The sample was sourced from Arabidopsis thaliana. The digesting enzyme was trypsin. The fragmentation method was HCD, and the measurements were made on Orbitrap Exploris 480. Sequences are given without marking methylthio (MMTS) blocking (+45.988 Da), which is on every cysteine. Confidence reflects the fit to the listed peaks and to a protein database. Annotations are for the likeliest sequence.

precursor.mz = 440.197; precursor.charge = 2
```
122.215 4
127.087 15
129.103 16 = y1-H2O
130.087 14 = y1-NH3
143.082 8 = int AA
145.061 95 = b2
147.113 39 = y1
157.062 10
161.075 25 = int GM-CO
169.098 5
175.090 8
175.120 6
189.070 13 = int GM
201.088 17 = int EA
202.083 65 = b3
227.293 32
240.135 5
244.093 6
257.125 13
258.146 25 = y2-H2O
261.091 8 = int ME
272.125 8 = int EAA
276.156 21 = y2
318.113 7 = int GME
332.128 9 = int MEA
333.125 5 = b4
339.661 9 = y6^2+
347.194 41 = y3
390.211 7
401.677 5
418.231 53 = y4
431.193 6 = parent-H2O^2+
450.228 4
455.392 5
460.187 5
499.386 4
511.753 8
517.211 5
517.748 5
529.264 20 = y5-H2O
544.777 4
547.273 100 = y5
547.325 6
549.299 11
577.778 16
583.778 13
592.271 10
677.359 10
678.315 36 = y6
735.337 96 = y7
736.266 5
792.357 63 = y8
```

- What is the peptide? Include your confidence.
  SGGMEAAEK
How sure: secure

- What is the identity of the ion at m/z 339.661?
  The identity of the m/z 339.661 peak is y6^2+: the last 6 residues (MEAAEK), charge 2+.

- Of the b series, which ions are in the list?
  b2, b3 and b4.

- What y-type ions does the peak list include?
  y1, y2, y3, y4, y5, y6, y7 and y8.